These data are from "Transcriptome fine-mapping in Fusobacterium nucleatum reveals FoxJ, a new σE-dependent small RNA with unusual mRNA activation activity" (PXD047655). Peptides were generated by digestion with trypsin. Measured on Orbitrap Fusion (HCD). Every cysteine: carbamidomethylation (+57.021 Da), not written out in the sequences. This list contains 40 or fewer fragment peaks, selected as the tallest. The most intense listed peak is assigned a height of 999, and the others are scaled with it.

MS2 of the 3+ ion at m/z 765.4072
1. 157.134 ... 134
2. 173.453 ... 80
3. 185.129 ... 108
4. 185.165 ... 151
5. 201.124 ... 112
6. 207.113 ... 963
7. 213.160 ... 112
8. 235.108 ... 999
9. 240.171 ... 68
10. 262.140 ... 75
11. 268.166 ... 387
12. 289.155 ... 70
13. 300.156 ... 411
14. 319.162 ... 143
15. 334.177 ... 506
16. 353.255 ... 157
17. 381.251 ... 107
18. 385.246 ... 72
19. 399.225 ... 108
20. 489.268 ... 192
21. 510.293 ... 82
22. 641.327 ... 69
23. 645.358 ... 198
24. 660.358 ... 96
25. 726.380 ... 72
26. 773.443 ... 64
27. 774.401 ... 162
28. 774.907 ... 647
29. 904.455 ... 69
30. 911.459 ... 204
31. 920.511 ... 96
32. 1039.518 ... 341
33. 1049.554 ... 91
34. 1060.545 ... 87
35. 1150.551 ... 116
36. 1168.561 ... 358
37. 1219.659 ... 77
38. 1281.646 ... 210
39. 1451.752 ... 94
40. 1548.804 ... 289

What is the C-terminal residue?
Lysine (K)

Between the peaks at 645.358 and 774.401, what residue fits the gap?
Difference 129.043, in line with glutamate (E) (residue mass 129.043).

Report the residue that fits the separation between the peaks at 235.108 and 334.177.
The gap comes to 99.069. The residue that fits is valine (V), residue mass 99.068.

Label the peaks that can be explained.
y(2) +DK = 262.140; y(3) +G = 319.162; y(5) +GL = 489.268; y(7) +GV = 645.358; y(8) +E = 774.401; y(9) +H = 911.459; y(11) +GA = 1039.518; y(12) +E = 1168.561; y(13) +I = 1281.646; y(13)++ = 641.327; y(15) +GL = 1451.752; y(15)++ = 726.380; y(16) +P = 1548.804; y(16)++ = 774.907; b(2) +SF = 235.108; b(3) +V = 334.177; y(12)-H2O = 1150.551; a(2) = 207.113; internal IA-CO = 157.134; internal IA = 185.129; internal VI-CO = 185.165; internal VI = 213.160; internal IPG = 268.166; internal IAD = 300.156; internal IPGL = 381.251; internal VIAD = 399.225; internal PGLIE = 510.293

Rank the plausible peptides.
SFVIADIPGLIEGAHEGVGLGDK
Match probability: 99%